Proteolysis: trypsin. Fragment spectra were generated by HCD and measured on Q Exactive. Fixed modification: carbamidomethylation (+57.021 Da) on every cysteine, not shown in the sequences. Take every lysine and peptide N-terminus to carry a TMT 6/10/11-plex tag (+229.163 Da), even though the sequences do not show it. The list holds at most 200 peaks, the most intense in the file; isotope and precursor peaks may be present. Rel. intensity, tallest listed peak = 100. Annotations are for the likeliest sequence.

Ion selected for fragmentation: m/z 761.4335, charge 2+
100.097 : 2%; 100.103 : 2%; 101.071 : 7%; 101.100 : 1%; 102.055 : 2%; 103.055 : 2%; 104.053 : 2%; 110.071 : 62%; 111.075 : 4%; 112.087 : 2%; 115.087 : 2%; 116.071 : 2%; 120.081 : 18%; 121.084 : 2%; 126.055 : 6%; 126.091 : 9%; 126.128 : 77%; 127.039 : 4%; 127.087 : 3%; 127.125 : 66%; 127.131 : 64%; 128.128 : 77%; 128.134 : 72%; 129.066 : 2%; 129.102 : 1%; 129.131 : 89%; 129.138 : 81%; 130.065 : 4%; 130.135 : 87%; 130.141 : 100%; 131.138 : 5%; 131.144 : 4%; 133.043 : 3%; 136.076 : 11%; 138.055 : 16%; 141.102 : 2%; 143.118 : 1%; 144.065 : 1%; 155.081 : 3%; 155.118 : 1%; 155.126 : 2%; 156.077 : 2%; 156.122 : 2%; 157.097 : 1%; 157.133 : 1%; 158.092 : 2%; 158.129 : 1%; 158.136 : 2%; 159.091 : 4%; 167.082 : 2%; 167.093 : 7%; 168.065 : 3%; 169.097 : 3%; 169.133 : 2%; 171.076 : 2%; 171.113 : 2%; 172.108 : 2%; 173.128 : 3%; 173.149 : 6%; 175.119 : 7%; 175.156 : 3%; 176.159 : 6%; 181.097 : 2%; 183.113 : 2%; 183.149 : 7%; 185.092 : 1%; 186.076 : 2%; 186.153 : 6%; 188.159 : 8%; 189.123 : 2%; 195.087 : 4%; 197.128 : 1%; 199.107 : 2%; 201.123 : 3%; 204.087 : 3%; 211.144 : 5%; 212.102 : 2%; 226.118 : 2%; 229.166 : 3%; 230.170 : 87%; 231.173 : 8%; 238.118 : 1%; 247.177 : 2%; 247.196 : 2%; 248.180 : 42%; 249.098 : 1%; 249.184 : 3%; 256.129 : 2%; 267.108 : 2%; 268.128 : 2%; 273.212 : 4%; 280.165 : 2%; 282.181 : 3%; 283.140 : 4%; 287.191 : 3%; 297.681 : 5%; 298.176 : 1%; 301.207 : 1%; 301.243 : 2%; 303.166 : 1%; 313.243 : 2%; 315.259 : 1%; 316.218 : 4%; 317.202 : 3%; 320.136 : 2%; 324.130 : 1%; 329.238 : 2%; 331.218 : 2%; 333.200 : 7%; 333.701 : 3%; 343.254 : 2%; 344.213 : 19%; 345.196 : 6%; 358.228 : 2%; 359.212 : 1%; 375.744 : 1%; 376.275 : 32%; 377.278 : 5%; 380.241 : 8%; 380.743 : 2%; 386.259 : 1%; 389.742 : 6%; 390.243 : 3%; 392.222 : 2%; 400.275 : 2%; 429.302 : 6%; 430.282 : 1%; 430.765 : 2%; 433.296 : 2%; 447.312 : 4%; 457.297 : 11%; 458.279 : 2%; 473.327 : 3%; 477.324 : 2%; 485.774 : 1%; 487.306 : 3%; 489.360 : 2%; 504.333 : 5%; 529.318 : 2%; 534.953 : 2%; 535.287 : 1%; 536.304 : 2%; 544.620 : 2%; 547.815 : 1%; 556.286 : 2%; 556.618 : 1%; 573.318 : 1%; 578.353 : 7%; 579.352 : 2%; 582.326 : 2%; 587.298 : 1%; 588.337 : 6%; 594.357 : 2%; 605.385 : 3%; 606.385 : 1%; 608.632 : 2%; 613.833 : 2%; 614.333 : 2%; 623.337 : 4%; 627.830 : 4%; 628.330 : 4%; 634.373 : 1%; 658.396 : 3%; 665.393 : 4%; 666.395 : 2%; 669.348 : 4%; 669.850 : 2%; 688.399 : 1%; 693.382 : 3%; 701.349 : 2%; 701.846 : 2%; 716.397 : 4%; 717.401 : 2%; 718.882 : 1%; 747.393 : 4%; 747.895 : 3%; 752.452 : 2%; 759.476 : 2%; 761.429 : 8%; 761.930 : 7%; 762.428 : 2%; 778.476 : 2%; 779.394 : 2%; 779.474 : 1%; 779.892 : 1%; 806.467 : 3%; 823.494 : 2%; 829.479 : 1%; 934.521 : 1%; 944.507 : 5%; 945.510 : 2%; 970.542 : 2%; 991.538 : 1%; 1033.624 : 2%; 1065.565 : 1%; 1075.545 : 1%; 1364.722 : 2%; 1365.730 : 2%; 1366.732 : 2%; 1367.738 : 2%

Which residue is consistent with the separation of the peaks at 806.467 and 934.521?
Subtraction gives 128.054, which matches the residue mass of glutamine (Q) (128.059).

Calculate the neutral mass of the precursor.
From (m/z − 1.00728) × 2 we get 1520.852 Da.

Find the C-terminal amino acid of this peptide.
Lysine (K)

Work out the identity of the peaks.
- 376.275: y1
- 447.312: y2
- 578.353: y3
- 693.382: y4
- 806.467: y5
- 934.521: y6
- 1065.565: y7
- 344.213: b1
- 457.297: b2
- 588.337: b3
- 716.397: b4
- 829.479: b5
- 944.507: b6
- 1075.545: b7
- 430.282: y2-NH3
- 316.218: a1
- 429.302: a2
- 688.399: a4
- 761.429: prec++
- 101.071: immonium Q
- 104.053: immonium M
- 230.170: intact tag
- 126.128: reporter ion
- 127.125: reporter ion
- 127.131: reporter ion
- 128.128: reporter ion
- 128.134: reporter ion
- 129.131: reporter ion
- 129.138: reporter ion
- 130.135: reporter ion
- 130.141: reporter ion
- 131.138: reporter ion
- 131.144: reporter ion
- 231.173: intact tag 13C
- 377.278: y1 13C
- 579.352: y3 13C
- 717.401: b4 13C
- 761.930: prec++ 13C
- 762.428: prec++ 13C2
- 945.510: b6 13C

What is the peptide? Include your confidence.
* NLMQLN[+0.9840]MAK: high, 99%

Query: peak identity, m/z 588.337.
The peak at m/z 588.337 is b3: the first 3 residues (NLM), charge 1+.

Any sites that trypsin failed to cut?
Zero missed sites.